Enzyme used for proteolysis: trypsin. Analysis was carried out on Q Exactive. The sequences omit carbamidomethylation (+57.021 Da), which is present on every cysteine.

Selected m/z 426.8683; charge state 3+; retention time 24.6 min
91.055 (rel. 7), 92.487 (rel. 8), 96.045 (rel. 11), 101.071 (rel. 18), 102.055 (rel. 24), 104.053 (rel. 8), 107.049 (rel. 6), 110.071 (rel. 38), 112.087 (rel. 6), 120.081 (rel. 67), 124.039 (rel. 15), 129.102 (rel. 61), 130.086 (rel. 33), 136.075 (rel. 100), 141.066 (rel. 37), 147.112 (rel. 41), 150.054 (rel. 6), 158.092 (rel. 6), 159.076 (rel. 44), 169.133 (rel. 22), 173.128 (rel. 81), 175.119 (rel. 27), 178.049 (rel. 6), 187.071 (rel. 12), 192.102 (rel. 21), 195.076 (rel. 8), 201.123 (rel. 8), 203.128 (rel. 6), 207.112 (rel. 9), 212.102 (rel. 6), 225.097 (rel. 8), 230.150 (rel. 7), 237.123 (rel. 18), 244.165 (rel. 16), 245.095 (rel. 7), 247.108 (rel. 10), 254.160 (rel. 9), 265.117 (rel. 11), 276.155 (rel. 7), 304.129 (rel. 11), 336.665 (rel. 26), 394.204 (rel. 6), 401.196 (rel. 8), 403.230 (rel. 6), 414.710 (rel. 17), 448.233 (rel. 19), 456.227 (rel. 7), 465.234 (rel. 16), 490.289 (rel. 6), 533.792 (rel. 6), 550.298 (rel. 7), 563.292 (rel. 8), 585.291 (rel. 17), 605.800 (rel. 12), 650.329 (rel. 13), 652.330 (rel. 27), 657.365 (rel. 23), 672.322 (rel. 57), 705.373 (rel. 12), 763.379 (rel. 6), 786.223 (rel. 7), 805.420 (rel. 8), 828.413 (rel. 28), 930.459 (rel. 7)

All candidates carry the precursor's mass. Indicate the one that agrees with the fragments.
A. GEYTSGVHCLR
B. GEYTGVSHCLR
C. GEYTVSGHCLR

Candidate B: GEYTGVSHCLR. In terms of matched b and y ions, the counts are 7 for A, 9 for B and 7 for C.

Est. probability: 0.99
Fragment annotation: 102.055: immonium E | 110.071: immonium H | 112.087: immonium R-17 | 136.075: immonium Y | 158.092: y_1-17 | 159.076: a_2 | 175.119: y_1 | 187.071: b_2 | 336.665: y_5^2 | 414.710: y_7^2 | 448.233: y_3 | 456.227: y_8-18^2 | 465.234: y_8^2 | 585.291: y_4 | 672.322: y_5 | 828.413: y_7